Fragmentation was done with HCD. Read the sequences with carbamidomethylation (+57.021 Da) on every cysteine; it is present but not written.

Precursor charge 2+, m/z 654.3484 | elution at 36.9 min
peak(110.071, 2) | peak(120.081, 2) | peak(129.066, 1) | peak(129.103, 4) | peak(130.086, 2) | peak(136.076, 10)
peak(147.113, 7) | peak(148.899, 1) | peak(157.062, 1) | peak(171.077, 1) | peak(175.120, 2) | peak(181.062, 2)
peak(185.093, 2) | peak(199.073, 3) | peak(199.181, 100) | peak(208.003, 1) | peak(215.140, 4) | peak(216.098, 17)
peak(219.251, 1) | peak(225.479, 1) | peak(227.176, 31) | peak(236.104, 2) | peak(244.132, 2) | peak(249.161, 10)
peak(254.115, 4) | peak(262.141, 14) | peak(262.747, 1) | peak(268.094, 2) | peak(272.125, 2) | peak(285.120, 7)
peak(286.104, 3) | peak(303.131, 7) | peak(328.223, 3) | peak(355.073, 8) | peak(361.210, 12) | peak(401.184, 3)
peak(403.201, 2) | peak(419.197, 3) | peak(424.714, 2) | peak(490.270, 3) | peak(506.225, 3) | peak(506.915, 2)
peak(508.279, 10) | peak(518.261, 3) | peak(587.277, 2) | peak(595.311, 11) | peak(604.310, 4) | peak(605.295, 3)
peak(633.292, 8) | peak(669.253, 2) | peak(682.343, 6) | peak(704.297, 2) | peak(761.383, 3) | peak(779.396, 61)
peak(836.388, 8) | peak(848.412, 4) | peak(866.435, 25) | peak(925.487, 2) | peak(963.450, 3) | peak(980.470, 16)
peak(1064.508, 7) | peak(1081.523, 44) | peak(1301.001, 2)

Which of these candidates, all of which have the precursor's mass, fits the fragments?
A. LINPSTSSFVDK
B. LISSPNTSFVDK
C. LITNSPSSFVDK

Chosen: C (LITNSPSSFVDK). Counting the matched b and y ions gives 8 for A, 7 for B and 12 for C.

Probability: 0.99
Fragment matches: 147.113 y1; 262.141 y2; 361.210 y3; 508.279 y4; 595.311 y5; 682.343 y6; 779.396 y7; 866.435 y8; 980.470 y9; 1081.523 y10; 227.176 b2; 328.223 b3; 129.103 y1-H2O; 130.086 y1-NH3; 244.132 y2-H2O; 490.270 y4-H2O; 761.383 y7-H2O; 848.412 y8-H2O; 424.714 y8-H2O++; 963.450 y9-NH3; 199.181 a2; 185.093 SP internal; 215.140 IT internal; 216.098 TN internal; 254.115 SPS-H2O internal; 272.125 SPS internal; 285.120 TNS-H2O internal; 303.131 TNS internal; 419.197 PSSF internal; 518.261 PSSFV internal; 633.292 PSSFVD internal; 120.081 imm F